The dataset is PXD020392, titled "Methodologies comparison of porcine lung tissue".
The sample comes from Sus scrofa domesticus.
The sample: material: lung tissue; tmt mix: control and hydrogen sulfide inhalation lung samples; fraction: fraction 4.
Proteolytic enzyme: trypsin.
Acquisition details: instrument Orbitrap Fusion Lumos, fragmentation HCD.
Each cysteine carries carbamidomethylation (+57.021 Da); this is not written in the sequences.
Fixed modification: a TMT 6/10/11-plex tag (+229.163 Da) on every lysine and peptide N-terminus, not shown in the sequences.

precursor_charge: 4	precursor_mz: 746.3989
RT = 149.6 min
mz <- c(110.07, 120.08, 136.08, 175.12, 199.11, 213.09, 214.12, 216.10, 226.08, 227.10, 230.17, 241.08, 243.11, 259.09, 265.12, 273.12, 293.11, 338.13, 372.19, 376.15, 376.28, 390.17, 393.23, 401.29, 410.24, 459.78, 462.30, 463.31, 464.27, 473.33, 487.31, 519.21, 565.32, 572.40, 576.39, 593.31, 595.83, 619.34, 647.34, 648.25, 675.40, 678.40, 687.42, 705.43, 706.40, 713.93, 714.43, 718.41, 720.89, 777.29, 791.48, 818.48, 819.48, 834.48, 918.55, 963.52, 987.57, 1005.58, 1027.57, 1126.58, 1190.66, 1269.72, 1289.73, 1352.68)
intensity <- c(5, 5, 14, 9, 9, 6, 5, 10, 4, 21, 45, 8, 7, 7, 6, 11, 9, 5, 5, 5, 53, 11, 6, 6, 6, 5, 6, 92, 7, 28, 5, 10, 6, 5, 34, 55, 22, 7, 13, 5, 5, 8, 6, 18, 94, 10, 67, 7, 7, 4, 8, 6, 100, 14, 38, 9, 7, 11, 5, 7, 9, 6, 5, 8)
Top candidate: YAELLVSQGVVNQPEYEEEISK
Probability correct: 0.99
Other candidates: none close
Mods: only the fixed ones | Monoisotopic mass: 2981.5639 Da | Mass error: +0.9 ppm | Share of listed intensity explained: 75% | Backbone bonds with an ion: 17 of 21 | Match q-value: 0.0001
Marked peaks: immonium Y 136.08; internal PE-CO 199.11; internal VN 214.12; internal SQ 216.10; internal PE 227.10; intact tag 230.17; internal EE-H2O 241.08; internal NQ 243.11; internal EE 259.09; internal EY-CO 265.12; internal SQG 273.12; internal EY 293.11; internal VSQG 372.19; y1 376.28; internal PEY 390.17; b1 393.23; y2 463.31; b2 464.27; internal PEYE 519.21; a3 565.32; y3 576.39; b3 593.31; internal PEYEE 648.25; a4 678.40; y4-H2O 687.42; y4 705.43; b4 706.40; internal PEYEEE 777.29; a5 791.48; b5 819.48; y5 834.48; b6 918.55; y6 963.52; b7-H2O 987.57; b7 1005.58; y7 1126.58; b9 1190.66; b10 1289.73; y9 1352.68